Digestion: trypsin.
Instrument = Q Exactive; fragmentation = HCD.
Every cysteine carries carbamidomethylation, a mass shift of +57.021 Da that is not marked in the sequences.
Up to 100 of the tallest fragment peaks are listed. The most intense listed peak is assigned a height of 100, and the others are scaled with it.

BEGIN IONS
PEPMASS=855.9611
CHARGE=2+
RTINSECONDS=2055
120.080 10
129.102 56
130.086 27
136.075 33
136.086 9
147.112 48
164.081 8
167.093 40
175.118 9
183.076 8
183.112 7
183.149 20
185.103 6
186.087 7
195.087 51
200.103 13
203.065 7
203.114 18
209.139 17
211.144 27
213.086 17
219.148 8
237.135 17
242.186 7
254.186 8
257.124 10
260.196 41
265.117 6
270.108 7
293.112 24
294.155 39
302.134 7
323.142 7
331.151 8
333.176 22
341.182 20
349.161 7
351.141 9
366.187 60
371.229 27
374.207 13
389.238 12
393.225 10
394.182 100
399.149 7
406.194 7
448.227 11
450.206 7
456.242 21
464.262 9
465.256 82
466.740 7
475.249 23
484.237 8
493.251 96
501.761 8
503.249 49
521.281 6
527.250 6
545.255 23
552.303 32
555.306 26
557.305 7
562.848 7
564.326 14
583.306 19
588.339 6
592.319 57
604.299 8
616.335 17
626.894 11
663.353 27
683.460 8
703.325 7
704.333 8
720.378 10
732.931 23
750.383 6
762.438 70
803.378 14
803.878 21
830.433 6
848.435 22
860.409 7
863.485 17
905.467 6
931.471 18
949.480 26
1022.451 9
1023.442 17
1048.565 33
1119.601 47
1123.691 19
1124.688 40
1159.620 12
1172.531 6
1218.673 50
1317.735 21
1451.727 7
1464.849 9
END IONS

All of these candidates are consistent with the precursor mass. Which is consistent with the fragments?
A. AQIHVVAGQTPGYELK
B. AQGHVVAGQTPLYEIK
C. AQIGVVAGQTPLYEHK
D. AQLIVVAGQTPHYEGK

AQGHVVAGQTPLYEIK, labeled B. b and y ions matched in the spectrum: 7 for A, 22 for B, 2 for C and 3 for D.

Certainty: high, 99%
Peaks accounted for: 394.182 b4, 493.251 b5, 465.256 a5, 762.438 y6, 366.187 a4, 592.319 b6, 129.102 y1-H2O, 195.087 internal GH, 1218.673 y11, 503.249 internal PLYE, 147.112 y1, 1119.601 y10, 260.196 y2, 167.093 internal GH-CO, 294.155 internal GHV, 1048.565 y9, 136.075 imm(Y), 552.303 y4, 130.086 y1-NH3, 211.144 internal PL, 371.229 y3-H2O, 663.353 b7, 949.480 b10, 293.112 internal YE, 475.249 b10++, 848.435 b9, 1317.735 y12, 183.149 internal PL-CO, 931.471 b10-H2O, 209.139 internal HV-CO, 616.335 internal PLYEI, 863.485 y7, 237.135 internal HV, 564.326 a6, 200.103 b2, 374.207 internal PLY, 389.238 y3, 1159.620 b12, 393.225 internal GHVV, 720.378 b8, 257.124 b3, 183.076 b2-NH3, 1451.727 b14, 406.194 internal LYE, 186.087 internal QG, 242.186 y2-H2O, 265.117 internal YE-CO, 830.433 b9-H2O